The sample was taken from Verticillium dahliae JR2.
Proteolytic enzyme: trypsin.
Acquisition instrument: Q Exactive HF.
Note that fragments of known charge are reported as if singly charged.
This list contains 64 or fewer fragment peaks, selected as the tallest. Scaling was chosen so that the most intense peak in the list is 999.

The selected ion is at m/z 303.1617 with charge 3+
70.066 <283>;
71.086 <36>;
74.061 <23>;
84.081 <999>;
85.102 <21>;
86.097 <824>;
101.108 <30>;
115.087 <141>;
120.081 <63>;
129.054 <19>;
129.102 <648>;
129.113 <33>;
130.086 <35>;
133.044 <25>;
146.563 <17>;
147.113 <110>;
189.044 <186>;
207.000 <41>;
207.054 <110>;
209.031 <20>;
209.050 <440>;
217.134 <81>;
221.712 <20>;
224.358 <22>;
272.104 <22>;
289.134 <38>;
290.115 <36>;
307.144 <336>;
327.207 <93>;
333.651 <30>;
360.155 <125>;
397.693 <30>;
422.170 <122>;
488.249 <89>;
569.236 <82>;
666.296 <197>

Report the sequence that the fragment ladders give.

In neutral form, the 3+ precursor at m/z 303.1617 has a mass of 906.463 Da.

In the y series, reading runs from the C-terminus and begins at water plus a proton (19.018):
y1 147.113: +128.095 = K
y2 307.144: +160.031 = C(+57.02)
y3 422.170: +115.026 = D
y4 569.236: +147.066 = F
y5 666.296: +97.060 = P
From the final y ion to the whole peptide (MH+): 241.17 = a mass that would fit K + L/I

Result: <241.17>PFDC(+57.02)K, incomplete where a mass is shown.

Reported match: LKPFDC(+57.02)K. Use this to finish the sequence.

LK weighs 241.179, for the gap of 241.17.
Its calculated mass is 906.463 Da, and the precursor gives 906.463.

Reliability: confident
Explained peaks:
147.113 y(1)
74.061 y(1)(2+)
307.144 y(2)
422.170 y(3)
569.236 y(4)
666.296 y(5)
333.651 y(5)(2+)
397.693 y(6)(2+)
129.102 y(1)-H2O
130.086 y(1)-NH3
289.134 y(2)-H2O
290.115 y(2)-NH3
360.155 internal-PFD
488.249 internal-KPFD
70.066 imm(P)
84.081 imm(K-NH3)
86.097 imm(L/I)
101.108 imm(K)
120.081 imm(F)
133.044 imm(C(cam))